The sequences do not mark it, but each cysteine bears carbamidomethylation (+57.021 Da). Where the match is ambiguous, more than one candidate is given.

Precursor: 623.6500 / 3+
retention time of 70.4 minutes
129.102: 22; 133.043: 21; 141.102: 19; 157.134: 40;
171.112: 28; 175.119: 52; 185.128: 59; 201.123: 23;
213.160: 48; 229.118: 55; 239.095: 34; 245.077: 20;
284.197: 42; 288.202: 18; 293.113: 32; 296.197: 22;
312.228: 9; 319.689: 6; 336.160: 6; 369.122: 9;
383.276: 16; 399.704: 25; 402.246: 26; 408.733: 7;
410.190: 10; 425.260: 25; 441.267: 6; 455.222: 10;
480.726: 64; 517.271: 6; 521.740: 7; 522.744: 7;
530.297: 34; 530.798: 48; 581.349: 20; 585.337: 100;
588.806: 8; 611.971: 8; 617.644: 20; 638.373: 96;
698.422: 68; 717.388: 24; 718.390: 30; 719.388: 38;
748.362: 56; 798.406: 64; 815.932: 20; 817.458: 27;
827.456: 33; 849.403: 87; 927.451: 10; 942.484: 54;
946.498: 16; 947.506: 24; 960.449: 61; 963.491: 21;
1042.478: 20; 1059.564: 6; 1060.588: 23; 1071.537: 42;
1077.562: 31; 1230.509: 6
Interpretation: RLISDIEDECGGVHIR
Reliability: 0.99
Could also be: none found
Molecular formula: C77H129N25O27S
Calculated mass: 1867.9210 Da
Error: +3.8 ppm
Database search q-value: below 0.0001
Protein match: K Homology domain-containing protein (vgln-1, Q17832)
Position in protein: 657-672
Neutral mass: 1867.928 Da
Residues whose order the peaks leave open: R1-I3, S4-D5, G12-V13
Peak annotations: immonium C(cam) 133.04 | y1 175.12 | y2 288.20 | y6++ 319.69 | b3 383.28 | y7++ 399.70 | y3 425.26 | y8-H2O++ 455.22 | y9++ 521.74 | y5 581.35 | b5 585.34 | p-H2O+++ 617.64 | y6 638.37 | b6 698.42 | y7 798.41 | b7 827.46 | y8 927.45 | b8 942.48 | y9 1042.48 | b9 1071.54

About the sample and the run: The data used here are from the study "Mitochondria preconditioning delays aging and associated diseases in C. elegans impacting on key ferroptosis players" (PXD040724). organism=Caenorhabditis elegans. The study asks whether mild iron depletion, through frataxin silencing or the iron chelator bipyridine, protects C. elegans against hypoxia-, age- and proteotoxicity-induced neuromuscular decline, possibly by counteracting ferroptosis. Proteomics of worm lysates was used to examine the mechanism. About 4000 worms per sample lysed with a TissueLyser II, in-solution tryptic digestion, micro-SPE clean-up, LC-MS/MS on a Q Exactive. Cleavage enzyme: trypsin. For these measurements the instrument was Q Exactive.